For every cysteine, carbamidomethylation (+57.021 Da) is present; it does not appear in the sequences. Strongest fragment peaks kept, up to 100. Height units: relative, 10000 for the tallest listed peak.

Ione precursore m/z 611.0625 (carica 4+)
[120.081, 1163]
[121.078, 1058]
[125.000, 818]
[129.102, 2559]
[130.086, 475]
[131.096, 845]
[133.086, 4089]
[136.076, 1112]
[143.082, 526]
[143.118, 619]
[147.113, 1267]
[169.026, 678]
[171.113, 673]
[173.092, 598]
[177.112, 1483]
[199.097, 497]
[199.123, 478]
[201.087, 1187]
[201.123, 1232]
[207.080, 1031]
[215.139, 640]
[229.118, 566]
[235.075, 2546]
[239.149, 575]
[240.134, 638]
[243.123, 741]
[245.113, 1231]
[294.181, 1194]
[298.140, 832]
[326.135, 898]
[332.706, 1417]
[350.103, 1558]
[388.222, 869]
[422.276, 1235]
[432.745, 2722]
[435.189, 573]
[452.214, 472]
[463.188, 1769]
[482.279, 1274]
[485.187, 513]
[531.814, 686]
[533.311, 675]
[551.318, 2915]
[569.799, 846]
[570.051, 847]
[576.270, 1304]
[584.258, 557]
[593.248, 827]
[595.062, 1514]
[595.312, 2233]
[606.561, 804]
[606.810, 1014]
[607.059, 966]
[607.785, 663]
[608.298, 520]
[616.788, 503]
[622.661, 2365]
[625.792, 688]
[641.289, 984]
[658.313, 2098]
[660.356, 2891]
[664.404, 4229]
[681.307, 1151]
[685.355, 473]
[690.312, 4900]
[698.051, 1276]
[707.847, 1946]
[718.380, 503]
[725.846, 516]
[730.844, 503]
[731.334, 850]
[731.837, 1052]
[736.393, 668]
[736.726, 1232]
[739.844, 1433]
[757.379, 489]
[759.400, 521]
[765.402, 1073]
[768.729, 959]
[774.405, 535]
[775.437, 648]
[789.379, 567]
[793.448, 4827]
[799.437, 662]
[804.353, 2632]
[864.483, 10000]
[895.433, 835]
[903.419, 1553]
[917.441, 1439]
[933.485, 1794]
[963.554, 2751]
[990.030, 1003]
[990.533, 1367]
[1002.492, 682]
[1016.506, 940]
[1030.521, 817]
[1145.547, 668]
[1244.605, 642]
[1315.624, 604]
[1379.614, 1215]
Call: M(ox)SDLIYRPEEEVVAELEKFK [near certain]
Elemental formula: C109H173N25O36S; Calculated monoisotopic mass: 2440.2196 Da; Precursor error: +0.5 ppm; Matched intensity: 70%; Cleavages seen: 16 of 19; Protein's organism: Arabidopsis thaliana
Fragment assignments: 120.08: F immonium, 129.10: y1-H2O, 130.09: y1-NH3, 136.08: Y immonium, 143.12: int(VA-CO), 147.11: y1, 171.11: int(VA), 173.09: int(AE-CO), 201.09: int(AE), 201.12: int(DL-CO), 207.08: a2, 229.12: int(DL), 235.08: b2, 294.18: y2, 332.71: y5^2+, 350.10: b3, 388.22: y6-H2O^2+, 422.28: y3, 432.75: y7^2+, 435.19: a4, 463.19: b4, 482.28: y8^2+, 485.19: int(PEEE), 531.81: y9^2+, 533.31: y4-H2O, 551.32: y4, 576.27: b5, 584.26: int(PEEEV), 595.06: prec-CH4SO^4+, 595.31: prec-CH4SO^4+ 13C, 606.56: prec-H2O^4+, 606.81: prec-NH3^4+, 607.06: prec-NH3^4+ 13C, 616.79: b10-H2O^2+, 622.66: y15^3+, 625.79: b10^2+, 660.36: y16^3+, 664.40: y5, 681.31: b11-H2O^2+, 690.31: b11^2+, 698.05: y17^3+, 730.84: b12-H2O^2+, 731.33: b12-NH3^2+, 731.84: b12-NH3^2+ 13C, 736.39: y18^3+, 736.73: y18^3+ 13C, 739.84: b12^2+, 765.40: y19^3+, 775.44: y6-H2O, 789.38: b13^2+, 793.45: y6, 864.48: y7, 895.43: b7, 933.49: y15^2+, 963.55: y8, 990.03: y16^2+, 990.53: y16^2+ 13C, 1315.62: b11-CH4SO, 1379.61: b11

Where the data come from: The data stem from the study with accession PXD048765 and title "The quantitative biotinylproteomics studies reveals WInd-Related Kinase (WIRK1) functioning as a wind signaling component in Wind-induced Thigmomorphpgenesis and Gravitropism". Organism of origin: Arabidopsis thaliana. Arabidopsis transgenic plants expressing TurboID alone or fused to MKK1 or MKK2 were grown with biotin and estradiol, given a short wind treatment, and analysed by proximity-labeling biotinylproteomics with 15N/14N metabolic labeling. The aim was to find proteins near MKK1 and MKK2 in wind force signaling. Sample details: material: aerial parts; treatment: wind 4 m/s for 5 min; genotype: MKK2-TurboID transgenic. MS instrument: Orbitrap Fusion Lumos.